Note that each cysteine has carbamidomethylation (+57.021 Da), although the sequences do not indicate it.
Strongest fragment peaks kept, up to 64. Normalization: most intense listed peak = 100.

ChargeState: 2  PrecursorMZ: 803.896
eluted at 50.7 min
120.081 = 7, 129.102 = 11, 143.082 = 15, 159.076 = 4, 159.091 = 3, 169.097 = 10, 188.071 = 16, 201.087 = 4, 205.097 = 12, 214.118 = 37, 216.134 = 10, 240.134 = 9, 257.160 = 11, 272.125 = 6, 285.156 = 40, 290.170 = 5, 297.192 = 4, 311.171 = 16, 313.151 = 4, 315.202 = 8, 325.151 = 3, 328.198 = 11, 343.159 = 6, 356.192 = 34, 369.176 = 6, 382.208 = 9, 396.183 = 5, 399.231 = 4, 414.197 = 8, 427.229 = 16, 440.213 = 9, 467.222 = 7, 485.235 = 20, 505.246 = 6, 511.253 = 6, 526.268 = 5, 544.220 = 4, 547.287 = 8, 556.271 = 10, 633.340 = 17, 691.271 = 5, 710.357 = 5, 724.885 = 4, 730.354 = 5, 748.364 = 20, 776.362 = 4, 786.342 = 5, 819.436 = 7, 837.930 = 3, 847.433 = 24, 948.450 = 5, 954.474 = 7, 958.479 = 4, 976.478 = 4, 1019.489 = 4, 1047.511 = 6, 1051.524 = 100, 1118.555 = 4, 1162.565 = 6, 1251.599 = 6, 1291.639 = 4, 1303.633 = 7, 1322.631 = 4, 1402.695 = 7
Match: AAAAAAEPPFYKDVW
Certainty: very strong
Calculated mass: 1605.7827 Da | Intensity explained: 62% | Protein's organism: Homo sapiens | Neutral mass: 1605.777 Da | Stretches of unproven order: P9-F10, K12-D13
Labelled peaks:
205.097,y1
547.287,y4
710.357,y5
954.474,y7
1051.524,y8
526.268,y8++
1251.599,y10
1322.631,y11
143.082,b2
214.118,b3
285.156,b4
356.192,b5
427.229,b6
556.271,b7
1303.633,b13
1402.695,b14
1162.565,y9-H2O
257.160,a4
328.198,a5
201.087,internal AE
272.125,internal AAE
343.159,internal AAAE
369.176,internal AAEP
505.246,internal PPFY
633.340,internal PPFYK
748.364,internal PPFYKD
120.081,F immonium
159.091,W immonium

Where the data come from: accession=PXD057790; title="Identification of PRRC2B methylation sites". organism=Homo sapiens. The sample: strain: HEK 293T; extract: chymotrypsin digest. Digestion was done with chymotrypsin. The peptide ions were fragmented by HCD; the mass spectrometer was Q Exactive.